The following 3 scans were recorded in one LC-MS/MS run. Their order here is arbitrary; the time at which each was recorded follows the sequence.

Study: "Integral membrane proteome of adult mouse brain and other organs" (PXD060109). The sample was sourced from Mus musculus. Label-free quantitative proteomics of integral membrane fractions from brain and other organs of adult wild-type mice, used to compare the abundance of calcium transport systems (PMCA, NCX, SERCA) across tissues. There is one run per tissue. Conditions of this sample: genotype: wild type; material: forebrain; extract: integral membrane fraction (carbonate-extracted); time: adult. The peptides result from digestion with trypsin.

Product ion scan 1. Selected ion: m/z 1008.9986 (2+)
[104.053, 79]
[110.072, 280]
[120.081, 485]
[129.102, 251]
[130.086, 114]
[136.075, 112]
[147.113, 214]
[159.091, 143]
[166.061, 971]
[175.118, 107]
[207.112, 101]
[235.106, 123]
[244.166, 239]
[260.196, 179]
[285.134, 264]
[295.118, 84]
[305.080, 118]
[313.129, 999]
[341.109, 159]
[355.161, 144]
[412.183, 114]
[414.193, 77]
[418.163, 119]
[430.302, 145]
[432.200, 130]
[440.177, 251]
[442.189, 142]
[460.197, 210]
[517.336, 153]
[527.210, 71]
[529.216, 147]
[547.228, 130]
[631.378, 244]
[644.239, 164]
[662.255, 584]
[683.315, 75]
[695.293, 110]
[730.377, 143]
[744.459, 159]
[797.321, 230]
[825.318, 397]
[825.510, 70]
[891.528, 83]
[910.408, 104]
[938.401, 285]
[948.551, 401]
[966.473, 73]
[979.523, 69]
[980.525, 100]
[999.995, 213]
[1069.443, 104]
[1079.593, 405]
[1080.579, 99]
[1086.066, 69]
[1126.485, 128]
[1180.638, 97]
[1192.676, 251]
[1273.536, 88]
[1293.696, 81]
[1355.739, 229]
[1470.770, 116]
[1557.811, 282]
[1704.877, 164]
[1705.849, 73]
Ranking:
  (fo)-HFFSDYLMGFINSGILK [strong]
Interpreted peaks:
[104.053, 79] <imm(M)>
[110.072, 280] <imm(H)>
[120.081, 485] <imm(F)>
[129.102, 251] <y1-H2O>
[130.086, 114] <y1-NH3>
[136.075, 112] <imm(Y)>
[147.113, 214] <y1>
[159.091, 143] <?>
[166.061, 971] <b1>
[175.118, 107] <?>
[207.112, 101] <internal FS-CO>
[235.106, 123] <internal FS>
[244.166, 239] <?>
[260.196, 179] <y2>
[285.134, 264] <a2>
[295.118, 84] <b2-H2O>
[305.080, 118] <?>
[313.129, 999] <b2>
[341.109, 159] <?>
[355.161, 144] <?>
[412.183, 114] <?>
[414.193, 77] <?>
[418.163, 119] <?>
[430.302, 145] <y4>
[432.200, 130] <a3>
[440.177, 251] <?>
[442.189, 142] <b3-H2O>
[460.197, 210] <b3>
[517.336, 153] <y5>
[527.210, 71] <?>
[529.216, 147] <b4-H2O>
[547.228, 130] <b4>
[631.378, 244] <y6>
[644.239, 164] <?>
[662.255, 584] <b5>
[683.315, 75] <?>
[695.293, 110] <?>
[730.377, 143] <?>
[744.459, 159] <y7>
[797.321, 230] <a6>
[825.318, 397] <b6>
[825.510, 70] <?>
[891.528, 83] <y8>
[910.408, 104] <a7>
[938.401, 285] <b7>
[948.551, 401] <y9>
[966.473, 73] <?>
[979.523, 69] <?>
[980.525, 100] <?>
[999.995, 213] <parent-H2O^2>
[1069.443, 104] <b8>
[1079.593, 405] <y10>
[1080.579, 99] <?>
[1086.066, 69] <?>
[1126.485, 128] <?>
[1180.638, 97] <?>
[1192.676, 251] <y11>
[1273.536, 88] <b10>
[1293.696, 81] <?>
[1355.739, 229] <y12>
[1470.770, 116] <y13>
[1557.811, 282] <y14>
[1704.877, 164] <y15>
[1705.849, 73] <?>
Recorded at 145.8 min

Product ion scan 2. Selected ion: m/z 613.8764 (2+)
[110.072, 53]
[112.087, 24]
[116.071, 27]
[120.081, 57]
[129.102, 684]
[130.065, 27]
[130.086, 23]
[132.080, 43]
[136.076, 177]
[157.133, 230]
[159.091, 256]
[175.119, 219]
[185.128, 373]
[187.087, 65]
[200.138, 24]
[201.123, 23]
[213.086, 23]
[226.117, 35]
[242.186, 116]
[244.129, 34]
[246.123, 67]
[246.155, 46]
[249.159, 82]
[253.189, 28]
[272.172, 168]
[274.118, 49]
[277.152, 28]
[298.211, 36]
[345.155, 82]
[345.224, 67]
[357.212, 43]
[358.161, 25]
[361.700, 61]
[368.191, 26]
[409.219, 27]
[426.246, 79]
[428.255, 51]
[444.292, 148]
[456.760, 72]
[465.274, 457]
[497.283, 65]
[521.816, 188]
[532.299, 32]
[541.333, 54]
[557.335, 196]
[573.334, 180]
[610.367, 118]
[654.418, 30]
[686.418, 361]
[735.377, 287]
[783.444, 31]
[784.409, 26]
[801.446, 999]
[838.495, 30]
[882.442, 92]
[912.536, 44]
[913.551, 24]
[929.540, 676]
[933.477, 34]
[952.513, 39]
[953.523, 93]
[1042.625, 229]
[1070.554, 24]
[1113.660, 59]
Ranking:
  IAIKDLEVVAR [very strong]
Interpreted peaks:
[110.072, 53] <?>
[112.087, 24] <imm(R-NH3)>
[116.071, 27] <?>
[120.081, 57] <?>
[129.102, 684] <?>
[130.065, 27] <?>
[130.086, 23] <?>
[132.080, 43] <?>
[136.076, 177] <?>
[157.133, 230] <a2>
[159.091, 256] <?>
[175.119, 219] <y1>
[185.128, 373] <b2>
[187.087, 65] <?>
[200.138, 24] <?>
[201.123, 23] <?>
[213.086, 23] <?>
[226.117, 35] <?>
[242.186, 116] <internal IK>
[244.129, 34] <internal KD>
[246.123, 67] <?>
[246.155, 46] <y2>
[249.159, 82] <?>
[253.189, 28] <?>
[272.172, 168] <?>
[274.118, 49] <?>
[277.152, 28] <?>
[298.211, 36] <b3>
[345.155, 82] <?>
[345.224, 67] <y3>
[357.212, 43] <internal IKD>
[358.161, 25] <internal DLE>
[361.700, 61] <?>
[368.191, 26] <?>
[409.219, 27] <?>
[426.246, 79] <?>
[428.255, 51] <?>
[444.292, 148] <y4>
[456.760, 72] <y8-NH3^2>
[465.274, 457] <y8^2>
[497.283, 65] <?>
[521.816, 188] <y9^2>
[532.299, 32] <?>
[541.333, 54] <b5>
[557.335, 196] <y10^2>
[573.334, 180] <y5>
[610.367, 118] <?>
[654.418, 30] <b6>
[686.418, 361] <y6>
[735.377, 287] <?>
[783.444, 31] <?>
[784.409, 26] <?>
[801.446, 999] <y7>
[838.495, 30] <?>
[882.442, 92] <?>
[912.536, 44] <?>
[913.551, 24] <?>
[929.540, 676] <y8>
[933.477, 34] <?>
[952.513, 39] <?>
[953.523, 93] <?>
[1042.625, 229] <y9>
[1070.554, 24] <?>
[1113.660, 59] <y10>
Recorded at 98.6 min

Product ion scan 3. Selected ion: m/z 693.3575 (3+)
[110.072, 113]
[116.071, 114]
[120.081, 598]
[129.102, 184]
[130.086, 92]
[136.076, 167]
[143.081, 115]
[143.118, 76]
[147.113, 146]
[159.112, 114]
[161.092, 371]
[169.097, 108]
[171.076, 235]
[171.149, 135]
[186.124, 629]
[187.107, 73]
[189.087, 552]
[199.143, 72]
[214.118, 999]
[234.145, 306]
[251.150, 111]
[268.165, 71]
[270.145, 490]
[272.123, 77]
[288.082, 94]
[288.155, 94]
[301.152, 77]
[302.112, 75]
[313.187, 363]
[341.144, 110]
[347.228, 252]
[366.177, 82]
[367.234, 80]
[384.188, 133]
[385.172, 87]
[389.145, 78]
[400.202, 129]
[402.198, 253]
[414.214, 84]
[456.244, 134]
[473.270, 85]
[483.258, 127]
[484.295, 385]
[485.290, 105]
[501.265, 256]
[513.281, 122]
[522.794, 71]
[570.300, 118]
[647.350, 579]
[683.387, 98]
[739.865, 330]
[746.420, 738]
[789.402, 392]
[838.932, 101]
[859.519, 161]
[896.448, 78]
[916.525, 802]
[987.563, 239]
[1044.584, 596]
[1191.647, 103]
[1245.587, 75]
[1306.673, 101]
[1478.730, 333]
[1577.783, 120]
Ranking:
  TSVNVVGDS(fo)FGAGIVYHLSK [strong]
Interpreted peaks:
[110.072, 113] <imm(H)>
[116.071, 114] <?>
[120.081, 598] <imm(F)>
[129.102, 184] <y1-H2O>
[130.086, 92] <y1-NH3>
[136.076, 167] <imm(Y)>
[143.081, 115] <?>
[143.118, 76] <?>
[147.113, 146] <y1>
[159.112, 114] <internal SV-CO>
[161.092, 371] <a2>
[169.097, 108] <internal SV-H2O>
[171.076, 235] <b2-H2O>
[171.149, 135] <internal VV-CO>
[186.124, 629] <internal VN-CO>
[187.107, 73] <internal SV>
[189.087, 552] <b2>
[199.143, 72] <internal VV>
[214.118, 999] <internal VN>
[234.145, 306] <y2>
[251.150, 111] <internal HL>
[268.165, 71] <?>
[270.145, 490] <b3-H2O>
[272.123, 77] <internal VGD>
[288.082, 94] <internal GDS(fo)>
[288.155, 94] <b3>
[301.152, 77] <internal SVN>
[302.112, 75] <?>
[313.187, 363] <internal VNV>
[341.144, 110] <?>
[347.228, 252] <y3>
[366.177, 82] <?>
[367.234, 80] <?>
[384.188, 133] <b4-H2O>
[385.172, 87] <b4-NH3>
[389.145, 78] <?>
[400.202, 129] <?>
[402.198, 253] <b4>
[414.214, 84] <internal YHL>
[456.244, 134] <?>
[473.270, 85] <a5>
[483.258, 127] <b5-H2O>
[484.295, 385] <?>
[485.290, 105] <?>
[501.265, 256] <b5>
[513.281, 122] <internal IVYH>
[522.794, 71] <y10^2>
[570.300, 118] <?>
[647.350, 579] <y5>
[683.387, 98] <?>
[739.865, 330] <y14^2>
[746.420, 738] <y6>
[789.402, 392] <y15^2>
[838.932, 101] <y16^2>
[859.519, 161] <?>
[896.448, 78] <?>
[916.525, 802] <y8>
[987.563, 239] <y9>
[1044.584, 596] <y10>
[1191.647, 103] <y11>
[1245.587, 75] <?>
[1306.673, 101] <y12>
[1478.730, 333] <y14>
[1577.783, 120] <y15>
Recorded at 116.6 min